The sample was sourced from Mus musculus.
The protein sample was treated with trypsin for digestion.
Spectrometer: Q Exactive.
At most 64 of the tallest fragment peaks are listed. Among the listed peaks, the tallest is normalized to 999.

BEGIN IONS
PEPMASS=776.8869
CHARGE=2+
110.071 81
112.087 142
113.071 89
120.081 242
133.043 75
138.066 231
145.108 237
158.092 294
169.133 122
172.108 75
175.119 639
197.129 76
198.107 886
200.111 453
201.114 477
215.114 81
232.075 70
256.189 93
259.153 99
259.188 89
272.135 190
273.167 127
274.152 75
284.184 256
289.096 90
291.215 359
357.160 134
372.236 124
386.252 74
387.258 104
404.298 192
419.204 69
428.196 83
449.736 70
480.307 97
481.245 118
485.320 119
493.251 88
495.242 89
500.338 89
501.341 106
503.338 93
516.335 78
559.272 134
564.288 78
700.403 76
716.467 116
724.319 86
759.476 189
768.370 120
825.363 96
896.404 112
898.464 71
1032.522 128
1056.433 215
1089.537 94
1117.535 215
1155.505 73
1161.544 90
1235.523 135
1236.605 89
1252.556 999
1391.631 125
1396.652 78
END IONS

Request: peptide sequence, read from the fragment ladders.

Precursor neutral mass is 1551.759 Da (m/z 776.8869, charge state 2+).

y ladder as read from the C-terminus, with water plus a proton (19.018) as the base:
y1 175.119: +156.101 = R
y? 493.251: +318.132 = an unread stretch
y? 564.288: +71.037 = A
y? 724.319: +160.031 = C(+57.02)
y? 825.363: +101.044 = T
y? 896.404: +71.041 = A
y? 1056.433: +160.029 = C(+57.02)
y? 1155.505: +99.072 = V
y? 1252.556: +97.051 = P
Step from the final y ion to the whole peptide (MH+): 300.21 = R with the terminal +144.10

These steps get as far as [iTRAQ4plex]-RPVC[Carbamidomethyl]ATC[Carbamidomethyl]A{318.132}R, leaving the gaps open.

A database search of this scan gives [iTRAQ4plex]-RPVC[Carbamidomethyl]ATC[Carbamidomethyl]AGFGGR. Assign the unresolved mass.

318.132 = GFGG (calculated 318.133)
Total: 1551.752 Da calculated, 1551.759 Da from the precursor.

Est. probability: 0.90
Peak annotations: {"112.09": "immonium R-NH3", "120.08": "immonium F", "133.04": "immonium C(cam)", "145.11": "cleaved tag", "158.09": "y1-NH3", "175.12": "y1", "215.11": "y2-NH3", "272.14": "y3-NH3", "289.10": "C[Carbamidomethyl]AG internal", "357.16": "PVC[Carbamidomethyl] internal", "419.20": "y4-NH3", "428.20": "PVC[Carbamidomethyl]A internal", "480.31": "b3-NH3", "493.25": "y5", "495.24": "b7²⁺", "559.27": "b9²⁺", "564.29": "y6", "724.32": "y7", "768.37": "precursor-NH3²⁺", "825.36": "y8", "896.40": "y9", "1056.43": "y10", "1089.54": "a9", "1117.54": "b9", "1155.51": "y11", "1235.52": "y12-NH3", "1252.56": "y12"}